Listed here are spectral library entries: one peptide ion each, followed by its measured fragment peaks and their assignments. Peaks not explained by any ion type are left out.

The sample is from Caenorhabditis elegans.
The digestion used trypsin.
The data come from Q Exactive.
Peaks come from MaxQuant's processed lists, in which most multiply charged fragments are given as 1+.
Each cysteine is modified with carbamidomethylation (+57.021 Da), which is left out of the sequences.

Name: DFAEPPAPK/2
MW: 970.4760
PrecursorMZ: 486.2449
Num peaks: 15
147.112 8 y1
201.087 9 int. AE
226.155 2 y2-H2O
235.108 100 a2
244.165 17 y2
263.102 33 b2
266.150 14 int. PPA
306.144 1 a3
315.203 1 y3
334.140 10 b3
412.255 9 y4
509.308 92 y5
620.339 3 y6-H2O
638.351 7 y6
709.387 31 y7
Confidence: 99%